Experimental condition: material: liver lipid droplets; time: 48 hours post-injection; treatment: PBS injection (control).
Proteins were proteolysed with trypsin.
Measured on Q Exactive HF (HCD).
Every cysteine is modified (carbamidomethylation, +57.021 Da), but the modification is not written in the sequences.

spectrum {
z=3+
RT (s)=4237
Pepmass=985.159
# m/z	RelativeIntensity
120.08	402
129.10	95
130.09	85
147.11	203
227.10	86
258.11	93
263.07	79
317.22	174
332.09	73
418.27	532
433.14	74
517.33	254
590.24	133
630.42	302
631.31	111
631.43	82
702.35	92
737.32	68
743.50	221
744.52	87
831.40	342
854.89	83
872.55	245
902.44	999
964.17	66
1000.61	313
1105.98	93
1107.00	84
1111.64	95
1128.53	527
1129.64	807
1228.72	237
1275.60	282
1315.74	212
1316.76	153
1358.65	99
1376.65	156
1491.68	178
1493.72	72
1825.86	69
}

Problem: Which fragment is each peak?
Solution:
147.11  y1 +K
317.22  y3 +GI
418.27  y4 +T
517.33  y5 +V
630.42  y6 +L
743.50  y7 +I
872.55  y8 +E
1000.61  y9 +Q
1129.64  y10 +E
1228.72  y11 +V
1315.74  y12 +S
631.31  b6
702.35  b7 +A
831.40  b8 +E
902.44  b9 +A
1128.53  b11 +PE
1275.60  b12 +F
1376.65  b13 +T
1491.68  b14 +D
1105.98  b20^2+
129.10  y1-H2O
130.09  y1-NH3
1111.64  y10-H2O
1358.65  b13-H2O
227.10  internal-PE
258.11  internal-EQ
590.24  internal-PEFTD
120.08  immonium F

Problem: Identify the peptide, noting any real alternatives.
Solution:
#1 (pyro)-QTAPIHAEAPEFTDM(ox)SVEQEILVTGIK - 99%